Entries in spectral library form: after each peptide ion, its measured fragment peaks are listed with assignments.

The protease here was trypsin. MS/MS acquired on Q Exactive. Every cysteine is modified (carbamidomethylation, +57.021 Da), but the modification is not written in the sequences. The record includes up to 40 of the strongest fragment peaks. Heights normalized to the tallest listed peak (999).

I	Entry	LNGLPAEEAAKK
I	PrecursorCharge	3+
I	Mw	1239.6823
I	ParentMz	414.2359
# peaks
102.056,199 = immonium E
120.081,164
129.102,792 = y1-H2O+
130.087,200 = y1-NH3+
141.102,281
142.123,146
144.077,107
147.113,226 = y1+
169.097,238
172.072,354
175.119,140
183.113,195
183.149,83
187.144,150
197.128,83
200.140,195 = a2+
201.087,77
211.108,85 = b2-NH3+
215.139,94
226.118,128
228.134,109 = b2+
268.128,104 = b3-NH3+
275.209,113 = y2+
285.156,370 = b3+
285.228,255
298.140,165 = PAE internal
346.245,110 = y3+
353.220,173
409.219,89
417.281,127 = y4+
427.183,77 = PAEE internal
460.286,100
546.327,89 = y5+
549.280,504
613.274,279
650.328,427
675.366,146 = y6+
714.322,165
746.406,281 = y7+
843.459,999 = y8+
Confidence: 0.99

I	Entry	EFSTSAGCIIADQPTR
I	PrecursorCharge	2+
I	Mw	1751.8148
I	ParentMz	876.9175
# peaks
102.056,85 = a1+
120.081,442 = immonium F
129.102,103
136.076,63
143.082,95
153.066,55
171.077,228 = ST-H2O internal
175.120,246 = y1+
186.092,60
189.087,76 = ST internal
218.059,51 = GC internal
231.114,306
240.098,65
249.124,491 = a2+
258.108,135
277.119,162 = b2+
328.129,102
346.140,157 = b3-H2O+
356.193,207 = y3-NH3+
373.219,384 = y3+
411.168,108
429.177,92
483.267,134 = y4-H2O+
484.253,211 = y4-NH3+
498.198,98
501.279,977 = y4+
516.208,57
517.210,211
616.304,173 = y5+
687.345,408 = y6+
800.429,503 = y7+
913.516,244 = y8+
1073.555,232 = y9+
1130.564,999 = y10+
1201.601,283 = y11+
1202.589,180
1288.634,362 = y12+
1389.685,94 = y13+
1476.709,108 = y14+
1477.688,56
Confidence: 0.99

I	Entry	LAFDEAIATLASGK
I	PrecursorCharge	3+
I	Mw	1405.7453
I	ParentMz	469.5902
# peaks
112.045,118
120.081,999 = immonium F
129.103,352 = y1-H2O+
130.086,187 = y1-NH3+
147.113,261 = y1+
157.134,538 = a2+
173.092,131 = y4-NH3++
185.129,536 = b2+
187.144,211 = TL-CO internal
191.118,79
201.086,152 = EA internal
204.134,356 = y2+
215.139,59 = TL internal
235.108,89 = FD-CO internal
245.076,285 = DE internal
256.165,154 = AIA internal
263.103,239 = FD internal
268.166,192 = IAT-H2O internal
286.176,100 = IAT internal
291.167,697 = y3+
316.114,425 = DEA internal
334.139,115 = AFD internal
344.190,77 = y4-H2O+
362.204,694 = y4+
387.153,60
392.147,92 = FDE internal
401.209,65
429.200,99 = DEAI internal
463.184,95 = AFDE internal
475.289,358 = y5+
500.235,72
534.217,77
576.255,59
576.339,473 = y6+
629.361,85 = y7-H2O+
647.381,642 = y7+
663.321,90
1237.384,69
1295.596,74
1302.780,69
Confidence: 0.99